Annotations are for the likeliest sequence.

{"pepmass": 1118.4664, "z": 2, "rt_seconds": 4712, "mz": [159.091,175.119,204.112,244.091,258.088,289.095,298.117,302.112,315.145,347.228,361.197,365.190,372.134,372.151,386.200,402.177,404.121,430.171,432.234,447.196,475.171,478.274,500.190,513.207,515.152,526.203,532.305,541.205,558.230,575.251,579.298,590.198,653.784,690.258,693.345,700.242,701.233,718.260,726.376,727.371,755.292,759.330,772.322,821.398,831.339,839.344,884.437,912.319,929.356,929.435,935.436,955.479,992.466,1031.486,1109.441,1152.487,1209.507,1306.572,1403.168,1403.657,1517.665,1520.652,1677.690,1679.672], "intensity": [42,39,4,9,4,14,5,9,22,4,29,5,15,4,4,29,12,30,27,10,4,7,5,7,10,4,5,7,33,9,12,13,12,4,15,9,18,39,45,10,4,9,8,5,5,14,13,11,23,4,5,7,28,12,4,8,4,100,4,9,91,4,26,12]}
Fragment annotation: 175.119 -> y(1), 361.197 -> y(2), 432.234 -> y(3), 579.298 -> y(4), 693.345 -> y(5), 821.398 -> y(6), 935.436 -> y(7), 992.466 -> y(8), 1152.487 -> y(9), 1209.507 -> y(10), 1306.572 -> y(11), 653.784 -> y(11)++, 1517.665 -> y(13), 759.330 -> y(13)++, 1677.690 -> y(14), 839.344 -> y(14)++, 244.091 -> b(3), 430.171 -> b(4), 558.230 -> b(5), 718.260 -> b(6), 929.356 -> b(8), 541.205 -> b(5)-NH3, 700.242 -> b(6)-H2O, 701.233 -> b(6)-NH3, 912.319 -> b(8)-NH3, 402.177 -> a(4), 1109.441 -> precursor-NH3++, 258.088 -> internal C(cam)P, 289.095 -> internal QC(cam), 302.112 -> internal DW, 315.145 -> internal WQ, 372.134 -> internal C(cam)PN, 475.171 -> internal WQC(cam), 500.190 -> internal QC(cam)PN, 526.203 -> internal PNPGC(cam), 590.198 -> internal DWQC(cam), 159.091 -> imm(W)
Interpretation: AGDWQC(cam)PNPGC(cam)GNQNFAWR picked at isotope +1 (90%)
Modified residues: carbamidomethylation on C6 and carbamidomethylation on C11
Cleavages seen: 15 of 18
Protein match: RNA-binding protein EWS (EWSR1, Q01844)
Organism: Homo sapiens
Residues the ladder does not order: A1-D3, P7-N8

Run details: The biological material was derived from Homo sapiens. Conditions of this sample: method: strong cation exchange fractionation; extract: strong cation exchange peptide fraction; fraction: SCX fraction X. The proteins were cleaved with trypsin. Ions fragmented via HCD.